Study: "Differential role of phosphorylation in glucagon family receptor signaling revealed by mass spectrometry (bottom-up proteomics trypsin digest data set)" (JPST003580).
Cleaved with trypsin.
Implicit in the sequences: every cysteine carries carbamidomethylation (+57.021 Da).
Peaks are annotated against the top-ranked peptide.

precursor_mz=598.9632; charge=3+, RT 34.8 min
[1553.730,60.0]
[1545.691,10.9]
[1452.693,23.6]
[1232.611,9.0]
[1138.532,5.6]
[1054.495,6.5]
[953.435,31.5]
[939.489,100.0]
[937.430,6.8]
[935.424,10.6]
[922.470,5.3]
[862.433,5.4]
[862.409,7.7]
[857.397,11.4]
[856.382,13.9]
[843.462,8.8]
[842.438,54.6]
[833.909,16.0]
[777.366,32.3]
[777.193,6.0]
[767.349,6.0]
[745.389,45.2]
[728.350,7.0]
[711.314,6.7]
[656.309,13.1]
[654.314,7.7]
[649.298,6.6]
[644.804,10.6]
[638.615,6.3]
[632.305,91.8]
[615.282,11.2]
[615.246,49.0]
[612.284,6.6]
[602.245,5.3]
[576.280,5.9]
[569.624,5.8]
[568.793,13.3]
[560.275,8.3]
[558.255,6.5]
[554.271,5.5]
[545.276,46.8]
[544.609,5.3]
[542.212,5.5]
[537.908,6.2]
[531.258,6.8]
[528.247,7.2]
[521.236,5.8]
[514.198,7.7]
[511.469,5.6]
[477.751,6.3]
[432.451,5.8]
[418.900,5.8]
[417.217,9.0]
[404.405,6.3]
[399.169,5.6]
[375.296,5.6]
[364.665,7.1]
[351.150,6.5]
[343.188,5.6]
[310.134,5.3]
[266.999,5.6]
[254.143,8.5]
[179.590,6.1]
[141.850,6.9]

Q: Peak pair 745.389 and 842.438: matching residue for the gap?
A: The spacing comes out at 97.049. That corresponds to proline (P), residue mass 97.053.

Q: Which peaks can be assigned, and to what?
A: y_3 (417.217) | y_4 (545.276) | y_5 (632.305) | y_6 (745.389) | y_7 (842.438) | y_8 (939.489) | y_12 (1452.693) | y_13 (1553.730) | y_13++ (777.366) | y_14++ (833.909) | y_15++ (862.433) | b_4 (343.188) | b_8 (856.382) | b_9 (953.435) | y_4-NH3 (528.247) | y_5-NH3 (615.282) | y_6-NH3 (728.350) | y_8-NH3 (922.470) | y_11-NH3++ (644.804) | b_9-H2O (935.424) | b_12-H2O (1232.611) | int. FNHD (514.198)

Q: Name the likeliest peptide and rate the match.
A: AGLTFNHDPPLSQNQR
ID confidence: almost certain, 99%

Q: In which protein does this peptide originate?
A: Protein MON2 homolog (MON2, Q7Z3U7), residues 845 to 860.

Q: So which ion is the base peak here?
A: The identity of the m/z 939.489 peak is y_8: the last 8 residues (PPLSQNQR), charge 1+.